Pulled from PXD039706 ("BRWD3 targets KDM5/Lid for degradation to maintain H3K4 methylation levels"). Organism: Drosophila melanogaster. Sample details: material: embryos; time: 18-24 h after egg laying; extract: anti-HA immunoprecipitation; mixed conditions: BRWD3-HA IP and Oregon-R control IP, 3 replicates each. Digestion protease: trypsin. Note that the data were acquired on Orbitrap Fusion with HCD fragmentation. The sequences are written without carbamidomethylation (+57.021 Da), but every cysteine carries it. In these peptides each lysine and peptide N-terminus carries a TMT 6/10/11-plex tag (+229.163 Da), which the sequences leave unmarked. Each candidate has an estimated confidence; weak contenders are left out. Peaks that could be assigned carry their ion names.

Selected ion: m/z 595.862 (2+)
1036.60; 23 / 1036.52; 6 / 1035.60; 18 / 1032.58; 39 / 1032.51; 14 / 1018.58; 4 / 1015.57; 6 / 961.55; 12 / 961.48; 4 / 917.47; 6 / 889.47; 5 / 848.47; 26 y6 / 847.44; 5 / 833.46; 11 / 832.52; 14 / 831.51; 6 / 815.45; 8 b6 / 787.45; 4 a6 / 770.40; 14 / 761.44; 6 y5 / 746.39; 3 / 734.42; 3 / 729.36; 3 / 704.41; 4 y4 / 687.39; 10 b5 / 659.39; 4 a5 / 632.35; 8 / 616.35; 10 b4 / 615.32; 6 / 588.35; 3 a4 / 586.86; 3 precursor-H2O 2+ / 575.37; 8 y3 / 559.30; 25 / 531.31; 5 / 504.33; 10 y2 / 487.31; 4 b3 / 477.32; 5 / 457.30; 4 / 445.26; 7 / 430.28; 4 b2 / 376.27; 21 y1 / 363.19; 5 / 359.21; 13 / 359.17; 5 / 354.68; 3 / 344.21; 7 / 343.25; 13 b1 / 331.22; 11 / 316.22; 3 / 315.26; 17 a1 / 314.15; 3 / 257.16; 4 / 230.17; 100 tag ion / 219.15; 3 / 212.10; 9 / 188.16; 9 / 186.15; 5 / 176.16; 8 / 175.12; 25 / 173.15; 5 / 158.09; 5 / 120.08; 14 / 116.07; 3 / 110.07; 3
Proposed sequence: ISGEAQK
Match confidence: high
Matched intensity: 39% | Cleavages seen: 6 of 6 | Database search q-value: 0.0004 | Taxon: Drosophila melanogaster | Measured neutral mass: 1189.709 Da | Residues the ladder does not order: none